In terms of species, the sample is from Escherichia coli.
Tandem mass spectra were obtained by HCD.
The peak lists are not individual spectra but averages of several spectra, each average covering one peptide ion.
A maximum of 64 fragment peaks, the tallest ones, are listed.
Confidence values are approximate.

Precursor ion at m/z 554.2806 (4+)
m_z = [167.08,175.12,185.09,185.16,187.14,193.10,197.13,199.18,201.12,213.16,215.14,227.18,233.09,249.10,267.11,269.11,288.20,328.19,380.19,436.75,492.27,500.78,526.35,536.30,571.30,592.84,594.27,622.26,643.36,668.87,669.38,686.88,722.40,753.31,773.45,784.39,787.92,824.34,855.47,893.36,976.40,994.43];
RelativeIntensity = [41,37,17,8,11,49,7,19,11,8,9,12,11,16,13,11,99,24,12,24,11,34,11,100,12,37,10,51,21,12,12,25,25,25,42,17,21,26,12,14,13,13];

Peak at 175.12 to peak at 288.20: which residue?
The residue matching the gap of 113.08 is leucine or isoleucine (L/I), residue mass 113.08.

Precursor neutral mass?
Using (m/z − 1.00728) × 4, the mass is 2213.093 Da.

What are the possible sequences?
EMLEHMASTLAQGERIEIR
Confidence: confident

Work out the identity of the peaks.
- 175.12: y1 +R
- 288.20: y2 +I
- 436.75: y7(2+)
- 500.78: y8(2+) +Q
- 536.30: y9(2+) +A
- 592.84: y10(2+) +L
- 643.36: y11(2+) +T
- 686.88: y12(2+) +S
- 722.40: y13(2+) +A
- 787.92: y14(2+) +M
- 571.30: y15(3+) +H
- 855.47: y7-17
- 492.27: y8-17(2+)
- 622.26: b5-18
- 753.31: b6-18
- 824.34: b7-18
- 233.09: a2
- 187.14: internal-TL-28
- 197.13: internal-TL-18
- 215.14: internal-TL
- 249.10: internal-EH-18
- 267.11: internal-EH
- 269.11: internal-HM
- 380.19: internal-LEH

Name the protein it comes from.
Integration host factor subunit beta (ihfB, P0A6Y1), residues 28 to 46.

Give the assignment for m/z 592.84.
m/z 592.84 = y10(2+); the last 10 residues (LAQGERIEIR), charge 2+.

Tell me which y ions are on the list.
y1, y2, y7, y8, y9, y10, y11, y12, y13, y14 and y15.